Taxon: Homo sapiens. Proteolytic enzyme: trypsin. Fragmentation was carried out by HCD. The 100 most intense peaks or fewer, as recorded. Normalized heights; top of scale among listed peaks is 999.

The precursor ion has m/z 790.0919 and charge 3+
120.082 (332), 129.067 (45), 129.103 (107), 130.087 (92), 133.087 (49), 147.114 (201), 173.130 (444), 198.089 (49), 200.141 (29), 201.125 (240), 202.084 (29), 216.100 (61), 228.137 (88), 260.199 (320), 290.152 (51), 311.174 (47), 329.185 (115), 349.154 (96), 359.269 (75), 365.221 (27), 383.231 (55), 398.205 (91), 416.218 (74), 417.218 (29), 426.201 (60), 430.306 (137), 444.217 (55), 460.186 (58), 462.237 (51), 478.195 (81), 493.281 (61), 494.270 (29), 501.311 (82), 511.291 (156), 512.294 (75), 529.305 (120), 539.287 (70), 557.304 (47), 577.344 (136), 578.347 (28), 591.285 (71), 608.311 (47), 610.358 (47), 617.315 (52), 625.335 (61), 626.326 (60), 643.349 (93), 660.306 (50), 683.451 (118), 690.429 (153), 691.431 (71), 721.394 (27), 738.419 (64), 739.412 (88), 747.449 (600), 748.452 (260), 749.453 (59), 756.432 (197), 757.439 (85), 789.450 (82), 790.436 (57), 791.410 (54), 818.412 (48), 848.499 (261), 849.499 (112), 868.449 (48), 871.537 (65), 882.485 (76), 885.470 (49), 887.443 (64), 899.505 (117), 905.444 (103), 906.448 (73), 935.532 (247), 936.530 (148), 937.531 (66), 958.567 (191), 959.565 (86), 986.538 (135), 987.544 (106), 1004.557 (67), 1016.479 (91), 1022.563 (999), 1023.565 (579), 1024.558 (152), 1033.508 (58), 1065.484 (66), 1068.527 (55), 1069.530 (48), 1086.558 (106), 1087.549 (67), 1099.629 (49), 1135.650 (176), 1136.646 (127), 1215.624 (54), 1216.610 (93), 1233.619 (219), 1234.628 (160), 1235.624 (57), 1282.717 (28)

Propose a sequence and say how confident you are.
SLQSLNIESNFISSTGLM[Oxidation]AVLK (99%)

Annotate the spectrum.
y10: 1022.563
y7: 747.449
y10 iso1: 1023.565
a2: 173.130
Imm-F: 120.082
y2: 260.199
y8: 848.499
y7 iso1: 748.452
y9: 935.532
b2: 201.125
b11: 1233.619
y1: 147.114
b7: 756.432
y10-CH4SO: 958.567
y11: 1135.650
b11 iso1: 1234.628
b5-H2O: 511.291
y6: 690.429
y9 iso1: 936.530
y4: 430.306
y5: 577.344
y11 iso1: 1136.646
b5: 529.305
y7-CH4SO: 683.451
b3: 329.185
y8 iso1: 849.499
y1-H2O: 129.103
b10: 1086.558
int(SNF): 349.154
b6: 643.349
y1-NH3: 130.087
b4-H2O: 398.205
int(LN): 228.137
b7-NH3: 739.412
y10-CH4SO iso1: 959.565
b7 iso1: 757.439
a5: 501.311
int(ESNF): 478.195
b5-H2O iso1: 512.294
y3: 359.269
b4: 416.218
y6 iso1: 691.431
y10-H2O: 1004.557
y9 iso2: 937.531
y9-CH4SO: 871.537
b7-H2O: 738.419
int(QS): 216.100
b6-H2O: 625.335
b6-NH3: 626.326
y7 iso2: 749.453
b11 iso2: 1235.624
int(SNFI): 462.237
b8: 885.470
int(QS-H2O): 198.089
b8-NH3: 868.449
b3-H2O: 311.174
int(SN): 202.084
b4 iso1: 417.218
int(LN-CO): 200.141
y5 iso1: 578.347
y12: 1282.717

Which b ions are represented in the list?
b2, b3, b4, b5, b6, b7, b8, b10 and b11.